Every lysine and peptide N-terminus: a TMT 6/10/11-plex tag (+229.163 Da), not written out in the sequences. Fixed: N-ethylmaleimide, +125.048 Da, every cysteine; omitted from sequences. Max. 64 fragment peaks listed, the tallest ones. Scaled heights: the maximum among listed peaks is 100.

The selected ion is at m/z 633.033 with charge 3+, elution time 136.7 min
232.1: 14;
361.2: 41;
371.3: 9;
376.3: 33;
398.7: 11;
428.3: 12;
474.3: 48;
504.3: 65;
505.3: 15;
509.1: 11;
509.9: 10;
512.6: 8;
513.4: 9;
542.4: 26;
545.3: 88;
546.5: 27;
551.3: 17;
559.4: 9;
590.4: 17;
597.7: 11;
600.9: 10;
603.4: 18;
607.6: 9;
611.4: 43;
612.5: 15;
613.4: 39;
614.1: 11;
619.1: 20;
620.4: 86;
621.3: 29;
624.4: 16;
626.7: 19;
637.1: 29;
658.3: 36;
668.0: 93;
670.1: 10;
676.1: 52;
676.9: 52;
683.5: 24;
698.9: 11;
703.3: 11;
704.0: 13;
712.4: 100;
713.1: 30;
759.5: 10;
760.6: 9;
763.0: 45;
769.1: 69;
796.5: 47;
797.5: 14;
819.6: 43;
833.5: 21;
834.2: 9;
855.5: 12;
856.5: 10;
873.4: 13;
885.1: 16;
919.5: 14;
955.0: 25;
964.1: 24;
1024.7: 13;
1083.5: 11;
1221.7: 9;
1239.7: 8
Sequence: LGILGLCNTLAIEGR (confidence 0.99)
Elemental formula: C81[13C]4H146N21[15N]O24S
Theoretical neutral mass: 1896.0706 Da
Explained intensity: 56%
Bonds covered: 10 of 14
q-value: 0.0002
Organism: Mus musculus
Observed mass: 1896.077 Da
Residues the ladder does not order: L1-I3, L4-G5, G14-R15
Fragment ions:
  232.1 y2
  361.2 y3
  371.3 y7-H2O²⁺
  474.3 y4
  513.4 b3
  542.4 y9-H2O²⁺
  545.3 y5
  546.5 y5 M+1
  551.3 y9²⁺
  611.4 b9-H2O²⁺
  620.4 b9²⁺
  658.3 y6
  668.0 b10-H2O²⁺
  676.9 b10²⁺
  683.5 b5
  712.4 b11²⁺
  759.5 y7
  769.1 b12²⁺
  796.5 b6
  797.5 b6 M+1
  833.5 b13²⁺
  855.5 y8-H2O
  873.4 y8
  1024.7 b7
  1083.5 y9-H2O
  1221.7 b9-H2O
  1239.7 b9

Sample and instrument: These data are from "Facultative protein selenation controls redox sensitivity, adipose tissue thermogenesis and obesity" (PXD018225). The analysed material came from Mus musculus. The digest was prepared with trypsin. Instrument: LTQ Orbitrap Velos, CID. Expect fragment mass errors of up to 0.5 m/z.